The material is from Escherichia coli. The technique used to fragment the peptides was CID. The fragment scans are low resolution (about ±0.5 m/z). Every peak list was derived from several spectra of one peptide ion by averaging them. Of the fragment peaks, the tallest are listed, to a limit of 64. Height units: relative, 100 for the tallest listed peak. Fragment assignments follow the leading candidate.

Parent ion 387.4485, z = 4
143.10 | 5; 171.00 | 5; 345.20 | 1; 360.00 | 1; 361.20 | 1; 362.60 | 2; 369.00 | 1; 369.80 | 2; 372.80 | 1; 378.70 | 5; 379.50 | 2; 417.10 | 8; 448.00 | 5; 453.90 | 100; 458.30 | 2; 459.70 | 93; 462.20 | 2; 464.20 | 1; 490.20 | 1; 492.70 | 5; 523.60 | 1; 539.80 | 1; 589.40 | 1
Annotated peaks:
| m/z | ion |
|---|---|
| 462.20 | y4 |
| 417.10 | y11+++ |
| 459.70 | y12+++ |
| 492.70 | y13+++ |
| 171.00 | b2 |
| 362.60 | b10+++ |
| 458.30 | b13+++ |
| 143.10 | a2 |
Plausible peptides:
* AVQAVVHHNETADR (near certain, 99%)
Mods: none | Elemental formula: C64H103N23O22 | Monoisotopic mass: 1545.7648 Da | Intensity explained: 50% | Cleavages seen: 5 of 13 | Order not shown by the fragments: A4-E10, T11-D13